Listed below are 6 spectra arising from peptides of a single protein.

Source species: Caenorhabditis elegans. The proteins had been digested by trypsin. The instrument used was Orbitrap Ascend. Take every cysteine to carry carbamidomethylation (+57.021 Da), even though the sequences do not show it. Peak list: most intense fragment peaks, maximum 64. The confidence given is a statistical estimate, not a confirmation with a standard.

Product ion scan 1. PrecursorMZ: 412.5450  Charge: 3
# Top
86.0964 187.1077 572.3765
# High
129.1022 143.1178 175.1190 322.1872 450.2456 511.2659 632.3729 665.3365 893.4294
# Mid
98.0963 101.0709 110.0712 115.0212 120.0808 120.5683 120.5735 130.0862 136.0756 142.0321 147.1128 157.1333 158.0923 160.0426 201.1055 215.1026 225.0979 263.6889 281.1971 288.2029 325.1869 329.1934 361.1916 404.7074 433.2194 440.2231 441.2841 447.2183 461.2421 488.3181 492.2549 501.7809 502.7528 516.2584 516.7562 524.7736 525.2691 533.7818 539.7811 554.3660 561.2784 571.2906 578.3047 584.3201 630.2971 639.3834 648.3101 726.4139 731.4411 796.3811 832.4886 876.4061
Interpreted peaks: 175.12 -> y1; 322.19 -> y2; 450.25 -> y3; 578.30 -> y4; 665.34 -> y5; 796.38 -> y6; 893.43 -> y7; 447.22 -> y7++; 511.27 -> y8++; 215.10 -> b2; 571.29 -> b5; 158.09 -> y1-NH3; 433.22 -> y3-NH3; 561.28 -> y4-NH3; 648.31 -> y5-NH3; 876.41 -> y7-NH3; 502.75 -> y8-NH3++; 325.19 -> b3-H2O; 187.11 -> a2; 101.07 -> imm. Q; 120.08 -> imm. F
Shortlist:
1. DVKPMSQQFR - 0.99

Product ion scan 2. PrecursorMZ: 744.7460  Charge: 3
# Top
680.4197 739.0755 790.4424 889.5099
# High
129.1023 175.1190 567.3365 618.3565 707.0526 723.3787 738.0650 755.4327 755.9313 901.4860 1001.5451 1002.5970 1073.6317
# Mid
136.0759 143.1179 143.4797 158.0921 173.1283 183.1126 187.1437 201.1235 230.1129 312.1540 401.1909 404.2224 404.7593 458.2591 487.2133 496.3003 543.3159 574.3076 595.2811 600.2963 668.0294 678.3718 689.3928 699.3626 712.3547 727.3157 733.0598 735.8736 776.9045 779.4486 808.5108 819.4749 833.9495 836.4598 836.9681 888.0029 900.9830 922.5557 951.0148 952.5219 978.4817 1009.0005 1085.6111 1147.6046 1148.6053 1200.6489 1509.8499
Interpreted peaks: 175.12 -> y1; 496.30 -> y4; 567.34 -> y5; 680.42 -> y6; 808.51 -> y7; 404.76 -> y7++; 922.56 -> y8; 1085.61 -> y9; 543.32 -> y9++; 1200.65 -> y10; 1509.85 -> y13; 755.43 -> y13++; 819.47 -> y14++; 888.00 -> y15++; 952.52 -> y16++; 707.05 -> y18+++; 201.12 -> b2; 595.28 -> b5; 723.38 -> b6; 1147.60 -> b10; 574.31 -> b10++; 776.90 -> b13++; 158.09 -> y1-NH3; 183.11 -> b2-H2O; 312.15 -> b3-NH3; 458.26 -> b8-H2O++; 173.13 -> a2; 739.08 -> prec-NH3+++; 136.08 -> imm. Y; 755.93 -> y13++ M+1; 1148.61 -> b10 M+1
Shortlist:
1. LSQEHKPLVDYNKLAHALR - 0.99

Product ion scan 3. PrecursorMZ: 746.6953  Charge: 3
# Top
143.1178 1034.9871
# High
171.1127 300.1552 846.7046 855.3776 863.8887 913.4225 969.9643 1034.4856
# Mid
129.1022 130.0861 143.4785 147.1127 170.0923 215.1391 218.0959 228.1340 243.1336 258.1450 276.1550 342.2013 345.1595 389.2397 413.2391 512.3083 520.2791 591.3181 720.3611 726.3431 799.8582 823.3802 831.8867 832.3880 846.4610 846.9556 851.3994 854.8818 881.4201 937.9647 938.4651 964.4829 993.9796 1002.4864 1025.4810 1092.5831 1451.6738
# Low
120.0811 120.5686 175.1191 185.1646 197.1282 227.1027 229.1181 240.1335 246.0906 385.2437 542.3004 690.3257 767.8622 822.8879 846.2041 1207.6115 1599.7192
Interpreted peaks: 147.11 -> y1; 276.16 -> y2; 389.24 -> y3; 520.28 -> y4; 591.32 -> y5; 720.36 -> y6; 851.40 -> y7; 964.48 -> y8; 1092.58 -> y9; 1207.61 -> y10; 1451.67 -> y12; 726.34 -> y12++; 799.86 -> y13++; 863.89 -> y14++; 913.42 -> y15++; 969.96 -> y16++; 1034.49 -> y17++; 171.11 -> b2; 300.16 -> b3; 413.24 -> b4; 512.31 -> b5; 129.10 -> y1-H2O; 130.09 -> y1-NH3; 258.15 -> y2-H2O; 767.86 -> y13-CH4SO++; 831.89 -> y14-CH4SO++; 854.88 -> y14-H2O++; 855.38 -> y14-NH3++; 881.42 -> y15-CH4SO++; 937.96 -> y16-CH4SO++; 1002.49 -> y17-CH4SO++; 1025.48 -> y17-H2O++; 143.12 -> a2; 385.24 -> a4; 215.14 -> internal-EL-CO; 228.13 -> internal-VQ; 229.12 -> internal-VE; 243.13 -> internal-EL; 342.20 -> internal-VEL; 832.39 -> y14-CH4SO++ M+1; 938.47 -> y16-CH4SO++ M+1; 1034.99 -> y17++ M+1
Shortlist:
1. AVELVQM[Oxidation]DEDKLMEAMIEK - 0.99

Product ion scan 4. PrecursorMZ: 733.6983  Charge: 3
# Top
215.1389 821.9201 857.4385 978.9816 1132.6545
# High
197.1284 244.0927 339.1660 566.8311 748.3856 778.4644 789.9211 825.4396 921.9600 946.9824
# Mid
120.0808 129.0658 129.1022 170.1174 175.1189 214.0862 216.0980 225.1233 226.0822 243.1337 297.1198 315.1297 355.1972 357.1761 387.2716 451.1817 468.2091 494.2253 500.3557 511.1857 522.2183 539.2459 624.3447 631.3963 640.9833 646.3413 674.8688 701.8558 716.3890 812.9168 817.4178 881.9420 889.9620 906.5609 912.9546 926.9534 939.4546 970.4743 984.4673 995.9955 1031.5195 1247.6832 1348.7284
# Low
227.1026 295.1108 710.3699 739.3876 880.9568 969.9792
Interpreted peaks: 175.12 -> y1; 387.27 -> y3; 500.36 -> y4; 631.40 -> y5; 778.46 -> y6; 906.56 -> y7; 1132.65 -> y9; 566.83 -> y9++; 1247.68 -> y10; 624.34 -> y10++; 1348.73 -> y11; 674.87 -> y11++; 748.39 -> y12++; 821.92 -> y13++; 857.44 -> y14++; 921.96 -> y15++; 978.98 -> y16++; 243.13 -> b2; 357.18 -> b3; 716.39 -> y12-CH4SO++; 739.39 -> y12-H2O++; 789.92 -> y13-CH4SO++; 812.92 -> y13-H2O++; 825.44 -> y14-CH4SO++; 889.96 -> y15-CH4SO++; 912.95 -> y15-H2O++; 946.98 -> y16-CH4SO++; 969.98 -> y16-H2O++; 970.47 -> y16-NH3++; 225.12 -> b2-H2O; 339.17 -> b3-H2O; 468.21 -> b4-H2O; 539.25 -> b5-H2O; 215.14 -> a2; 216.10 -> internal-NE-CO; 226.08 -> internal-NE-H2O; 227.10 -> internal-PE; 244.09 -> internal-NE; 295.11 -> internal-FM[Oxidation]; 297.12 -> internal-NEA-H2O; 315.13 -> internal-NEA; 355.20 -> internal-PEK; 511.19 -> internal-FM[Oxidation]TD; 120.08 -> imm. F
Shortlist:
1. EINEAFM[Oxidation]TDPEKFMLLVR - 0.99

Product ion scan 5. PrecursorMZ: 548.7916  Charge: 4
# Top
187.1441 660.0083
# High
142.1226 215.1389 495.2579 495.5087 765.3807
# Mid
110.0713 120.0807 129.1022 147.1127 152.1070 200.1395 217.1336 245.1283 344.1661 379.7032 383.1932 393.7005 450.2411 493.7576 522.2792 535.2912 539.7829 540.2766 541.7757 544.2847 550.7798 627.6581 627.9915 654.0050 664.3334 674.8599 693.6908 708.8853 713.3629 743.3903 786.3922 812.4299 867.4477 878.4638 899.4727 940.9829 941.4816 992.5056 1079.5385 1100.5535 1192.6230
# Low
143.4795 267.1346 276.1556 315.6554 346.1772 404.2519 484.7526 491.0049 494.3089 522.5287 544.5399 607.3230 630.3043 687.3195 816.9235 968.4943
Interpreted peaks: 147.11 -> y1; 276.16 -> y2; 404.25 -> y3; 535.29 -> y4; 664.33 -> y5; 765.38 -> y6; 383.19 -> y6++; 878.46 -> y7; 992.51 -> y8; 1079.54 -> y9; 540.28 -> y9++; 1192.62 -> y10; 674.86 -> y12++; 450.24 -> y12+++; 743.39 -> y13++; 816.92 -> y14++; 867.45 -> y15++; 940.98 -> y16++; 627.66 -> y16+++; 660.01 -> y17+++; 495.26 -> y17++++; 693.69 -> y18+++; 215.14 -> b2; 129.10 -> y1-H2O; 187.14 -> a2; 544.28 -> prec-H2O++++; 544.54 -> prec-NH3++++; 217.13 -> internal-PF-CO; 245.13 -> internal-PF; 346.18 -> internal-TPF; 630.30 -> internal-PFTFH; 110.07 -> imm. H; 120.08 -> imm. F; 495.51 -> y17++++ M+1; 627.99 -> y16+++ M+1; 941.48 -> y16++ M+1
Shortlist:
1. ITPFTFHGVISNITEMKEK - 0.99

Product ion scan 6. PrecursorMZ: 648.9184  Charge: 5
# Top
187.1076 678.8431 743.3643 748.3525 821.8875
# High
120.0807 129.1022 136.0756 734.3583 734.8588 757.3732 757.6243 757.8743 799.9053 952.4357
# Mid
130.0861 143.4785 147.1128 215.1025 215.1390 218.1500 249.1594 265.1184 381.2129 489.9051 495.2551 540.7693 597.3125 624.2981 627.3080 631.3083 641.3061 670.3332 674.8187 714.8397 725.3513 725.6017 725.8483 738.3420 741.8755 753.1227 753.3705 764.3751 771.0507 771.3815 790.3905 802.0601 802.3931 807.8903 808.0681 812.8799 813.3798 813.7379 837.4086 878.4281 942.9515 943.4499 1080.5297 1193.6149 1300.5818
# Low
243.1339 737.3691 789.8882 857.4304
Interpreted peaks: 147.11 -> y1; 218.15 -> y2; 381.21 -> y3; 495.26 -> y4; 624.30 -> y5; 738.34 -> y6; 837.41 -> y7; 952.44 -> y8; 1080.53 -> y9; 540.77 -> y9++; 1193.61 -> y10; 597.31 -> y10++; 678.84 -> y11++; 743.36 -> y12++; 799.91 -> y13++; 771.05 -> y18+++; 813.74 -> y19+++; 215.10 -> b2; 674.82 -> b11++; 748.35 -> b12++; 821.89 -> b13++; 878.43 -> b14++; 942.95 -> b15++; 802.06 -> b19+++; 129.10 -> y1-H2O; 130.09 -> y1-NH3; 670.33 -> y11-NH3++; 734.36 -> y12-H2O++; 812.88 -> b13-H2O++; 813.38 -> b13-NH3++; 187.11 -> a2; 215.14 -> internal-IE-CO; 243.13 -> internal-IE; 120.08 -> imm. F; 136.08 -> imm. Y; 734.86 -> y12-H2O++ M+1; 771.38 -> y18+++ M+1; 802.39 -> b19+++ M+1; 943.45 -> b15++ M+1
Shortlist:
1. DVKPM[Oxidation]SQQFRDFFIEYLKDVNENYAK - 0.99

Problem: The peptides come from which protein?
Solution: Zinc finger protein sdc-3 (sdc-3, P34706).